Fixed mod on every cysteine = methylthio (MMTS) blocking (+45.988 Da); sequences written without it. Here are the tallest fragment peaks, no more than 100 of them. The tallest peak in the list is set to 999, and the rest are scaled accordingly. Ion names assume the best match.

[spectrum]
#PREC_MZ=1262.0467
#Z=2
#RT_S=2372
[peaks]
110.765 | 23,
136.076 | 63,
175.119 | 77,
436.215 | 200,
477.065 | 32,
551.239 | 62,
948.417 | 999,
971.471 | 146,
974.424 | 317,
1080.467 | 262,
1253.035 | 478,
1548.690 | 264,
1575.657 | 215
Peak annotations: y1 +R at 175.12 | y4 +SSS at 436.22 | y5 +D at 551.24 | y8 +PHY at 948.42 | y16^2+ at 974.42 | y18^2+ +PD at 1080.47 | b13 at 1575.66 | prec-H2O^2+ at 1253.04 | imm. Y at 136.08
Top hit: EAYPDHTQFDQKDPHYDSSSR
Reliability: 0.90
Not ruled out: none
Molecular formula: C108H151N31O40 | Calculated mass: 2522.0735 Da | Explained intensity: 85% | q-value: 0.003 | Neutral mass: 2522.079 Da | Order not fixed by the main ion series: E1-Y3, P4-D5, H6-D13, P14-Y16

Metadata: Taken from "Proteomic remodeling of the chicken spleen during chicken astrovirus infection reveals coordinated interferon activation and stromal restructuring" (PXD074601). The biological material was derived from Gallus gallus. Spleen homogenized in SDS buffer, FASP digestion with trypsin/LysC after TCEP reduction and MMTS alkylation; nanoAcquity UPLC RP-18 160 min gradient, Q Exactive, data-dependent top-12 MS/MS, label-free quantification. Sample details: strain: specific-pathogen-free White Leghorn; material: spleen; time: 4 days post-infection. Proteins were cut into peptides with trypsin. Run on Q Exactive.